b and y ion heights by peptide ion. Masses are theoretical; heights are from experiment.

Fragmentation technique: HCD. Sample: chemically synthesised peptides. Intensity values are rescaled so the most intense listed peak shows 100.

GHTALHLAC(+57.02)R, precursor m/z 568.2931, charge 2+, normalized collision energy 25
ion 175.119: 28 "y1"
ion 195.088: 99 "b2"
ion 296.135: 41 "b3"
ion 335.150: 7 "y2"
ion 367.172: 24 "b4"
ion 406.187: 23 "y3"
ion 471.253: 45 "y8(2+)"
ion 480.257: 34 "b5"
ion 519.271: 32 "y4"
ion 539.782: 12 "y9(2+)"
ion 617.315: 21 "b6"
ion 656.330: 76 "y5"
ion 730.399: 14 "b7"
ion 769.414: 54 "y6"
ion 840.451: 71 "y7"
ion 941.499: 100 "y8"

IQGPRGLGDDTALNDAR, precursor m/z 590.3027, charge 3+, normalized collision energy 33
ion 175.119: 7 "y1"
ion 242.150: 20 "b2"
ion 246.156: 67 "y2"
ion 294.659: 3 "y5(2+)"
ion 299.171: 3 "b3"
ion 361.183: 8 "y3"
ion 447.743: 1 "b9(2+)"
ion 475.226: 39 "y4"
ion 505.257: 4 "b10(2+)"
ion 555.781: 5 "b11(2+)"
ion 588.310: 55 "y5"
ion 591.299: 2 "b12(2+)"
ion 609.347: 2 "b6"
ion 659.347: 37 "y6"
ion 722.431: 3 "b7"
ion 735.868: 4 "y14(2+)"
ion 760.395: 17 "y7"
ion 764.379: 100 "y15(2+)"
ion 779.452: 3 "b8"
ion 828.408: 29 "y16(2+)"
ion 875.422: 9 "y8"
ion 894.479: 8 "b9"
ion 990.449: 1 "y9"
ion 1009.506: 20 "b10"
ion 1047.470: 4 "y10"
ion 1110.554: 5 "b11"
ion 1181.591: 9 "b12"
ion 1217.576: 2 "y12"

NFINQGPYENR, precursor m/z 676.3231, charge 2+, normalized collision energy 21
ion 175.119: 5 "y1"
ion 262.119: 68 "b2"
ion 289.162: 15 "y2"
ion 375.203: 66 "b3"
ion 418.204: 9 "y3"
ion 432.204: 2 "y7(2+)"
ion 489.246: 16 "b4"
ion 545.767: 33 "y9(2+)"
ion 581.268: 2 "y4"
ion 617.304: 26 "b5"
ion 619.302: 13 "y10(2+)"
ion 674.326: 9 "b6"
ion 678.321: 30 "y5"
ion 735.342: 82 "y6"
ion 863.401: 29 "y7"
ion 934.442: 2 "b8"
ion 977.444: 100 "y8"
ion 1063.484: 3 "b9"
ion 1090.528: 41 "y9"
ion 1177.527: 2 "b10"

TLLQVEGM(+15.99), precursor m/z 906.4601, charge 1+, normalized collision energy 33
ion 166.053: 24 "y1"
ion 215.139: 100 "b2"
ion 223.075: 68 "y2"
ion 328.223: 45 "b3"
ion 352.117: 19 "y3"
ion 451.186: 22 "y4"
ion 456.282: 50 "b4"
ion 555.350: 14 "b5"
ion 579.244: 11 "y5"

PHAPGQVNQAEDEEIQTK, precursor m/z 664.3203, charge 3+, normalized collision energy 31
ion 147.113: 13 "y1"
ion 235.119: 90 "b2"
ion 248.160: 26 "y2"
ion 294.648: 25 "b6(2+)"
ion 306.156: 41 "b3"
ion 344.182: 9 "b7(2+)"
ion 376.219: 35 "y3"
ion 401.204: 21 "b8(2+)"
ion 460.230: 9 "b5"
ion 465.233: 47 "b9(2+)"
ion 489.303: 27 "y4"
ion 500.752: 13 "b10(2+)"
ion 565.273: 6 "b11(2+)"
ion 588.289: 100 "b6"
ion 618.346: 25 "y5"
ion 687.357: 52 "b7"
ion 702.336: 7 "y12(2+)"
ion 747.388: 20 "y6"
ion 751.829: 5 "b14(2+)"
ion 801.400: 31 "b8"
ion 862.415: 56 "y7"
ion 929.459: 13 "b9"
ion 991.458: 73 "y8"
ion 1000.496: 12 "b10"
ion 1062.495: 64 "y9"
ion 1190.554: 6 "y10"
ion 1304.596: 9 "y11"

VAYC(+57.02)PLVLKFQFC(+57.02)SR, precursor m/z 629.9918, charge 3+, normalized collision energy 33
ion 171.113: 36 "b2"
ion 175.119: 6 "y1"
ion 262.151: 4 "y2"
ion 334.176: 13 "b3"
ion 422.182: 7 "y3"
ion 486.740: 12 "y7(2+)"
ion 494.207: 3 "b4"
ion 543.282: 14 "y8(2+)"
ion 569.250: 15 "y4"
ion 592.816: 18 "y9(2+)"
ion 649.358: 14 "y10(2+)"
ion 697.309: 20 "y5"
ion 697.884: 100 "y11(2+)"
ion 704.344: 3 "b6"
ion 777.900: 27 "y12(2+)"
ion 844.377: 57 "y6"
ion 859.431: 15 "y13(2+)"
ion 894.950: 13 "y14(2+)"
ion 972.472: 37 "y7"
ion 1085.556: 42 "y8"
ion 1184.625: 17 "y9"
ion 1297.708: 4 "y10"
ion 1394.761: 18 "y11"

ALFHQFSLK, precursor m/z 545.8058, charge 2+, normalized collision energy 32
ion 147.113: 46 "y1"
ion 185.128: 39 "b2"
ion 260.197: 13 "y2"
ion 332.197: 3 "b3"
ion 347.229: 14 "y3"
ion 380.211: 72 "y6(2+)"
ion 416.211: 2 "b7(2+)"
ion 453.745: 100 "y7(2+)"
ion 469.256: 12 "b4"
ion 494.297: 24 "y4"
ion 510.287: 23 "y8(2+)"
ion 597.314: 16 "b5"
ion 622.356: 40 "y5"
ion 744.383: 10 "b6"
ion 759.415: 56 "y6"
ion 831.415: 12 "b7"
ion 906.483: 46 "y7"
ion 944.499: 3 "b8"
ion 1019.567: 2 "y8"

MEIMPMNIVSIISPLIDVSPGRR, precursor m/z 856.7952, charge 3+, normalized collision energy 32
ion 175.119: 9 "y1"
ion 261.090: 56 "b2"
ion 374.174: 35 "b3"
ion 598.841: 4 "y11(2+)"
ion 655.383: 6 "y12(2+)"
ion 671.395: 15 "y6"
ion 711.925: 3 "y13(2+)"
ion 755.441: 18 "y14(2+)"
ion 786.422: 3 "y7"
ion 804.975: 25 "y15(2+)"
ion 861.517: 11 "y16(2+)"
ion 918.539: 14 "y17(2+)"
ion 984.059: 10 "y18(2+)"
ion 1032.585: 100 "y19(2+)"
ion 1098.106: 22 "y20(2+)"
ion 1109.643: 3 "y10"
ion 1154.648: 17 "y21(2+)"
ion 1219.169: 4 "y22(2+)"

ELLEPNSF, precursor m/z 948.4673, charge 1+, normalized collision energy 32
ion 243.134: 36 "b2"
ion 253.118: 3 "y2"
ion 356.218: 11 "b3"
ion 367.161: 13 "y3"
ion 464.214: 100 "y4"
ion 485.261: 5 "b4"

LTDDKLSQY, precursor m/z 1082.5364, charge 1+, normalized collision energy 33
ion 215.139: 18 "b2"
ion 310.140: 3 "y2"
ion 330.166: 11 "b3"
ion 397.172: 4 "y3"
ion 445.193: 51 "b4"
ion 573.288: 54 "b5"
ion 638.351: 15 "y5"
ion 686.372: 100 "b6"
ion 753.378: 12 "y6"
ion 773.404: 34 "b7"
ion 868.405: 4 "y7"
ion 901.463: 21 "b8"
ion 969.452: 3 "y8"

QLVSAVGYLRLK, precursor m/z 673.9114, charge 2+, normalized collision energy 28
ion 147.113: 7 "y1"
ion 242.150: 61 "b2"
ion 260.197: 7 "y2"
ion 341.218: 46 "b3"
ion 416.298: 11 "y3"
ion 428.250: 7 "b4"
ion 460.290: 4 "y8(2+)"
ion 499.287: 14 "b5"
ion 503.806: 14 "y9(2+)"
ion 529.382: 14 "y4"
ion 553.340: 25 "y10(2+)"
ion 598.356: 7 "b6"
ion 600.859: 11 "b11(2+)"
ion 609.882: 11 "y11(2+)"
ion 692.445: 14 "y5"
ion 749.467: 100 "y6"
ion 848.535: 50 "y7"
ion 919.572: 25 "y8"
ion 1006.604: 86 "y9"
ion 1087.626: 4 "b10"
ion 1105.673: 57 "y10"

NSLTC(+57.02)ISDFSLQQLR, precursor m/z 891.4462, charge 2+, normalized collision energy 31
ion 175.119: 10 "y1"
ion 202.082: 20 "b2"
ion 288.203: 6 "y2"
ion 315.166: 30 "b3"
ion 416.214: 12 "b4"
ion 416.262: 9 "y3"
ion 544.320: 12 "y4"
ion 576.245: 4 "b5"
ion 657.404: 9 "y5"
ion 689.329: 2 "b6"
ion 744.436: 23 "y6"
ion 891.505: 40 "y7"
ion 1006.532: 23 "y8"
ion 1093.564: 100 "y9"
ion 1206.648: 35 "y10"
ion 1366.678: 41 "y11"
ion 1467.726: 39 "y12"
ion 1580.810: 2 "y13"

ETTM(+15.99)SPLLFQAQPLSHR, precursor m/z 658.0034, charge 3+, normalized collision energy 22
ion 231.098: 4 "b2"
ion 305.177: 8 "y5(2+)"
ion 399.210: 2 "y3"
ion 404.725: 3 "y7(2+)"
ion 468.754: 4 "y8(2+)"
ion 542.288: 10 "y9(2+)"
ion 598.830: 10 "y10(2+)"
ion 609.347: 31 "y5"
ion 655.372: 3 "y11(2+)"
ion 703.899: 95 "y12(2+)"
ion 737.405: 7 "y6"
ion 747.415: 100 "y13(2+)"
ion 808.442: 10 "y7"
ion 820.932: 32 "y14(2+)"
ion 871.456: 38 "y15(2+)"
ion 889.434: 5 "b8"
ion 921.980: 2 "y16(2+)"
ion 936.501: 4 "y8"
ion 1083.569: 4 "y9"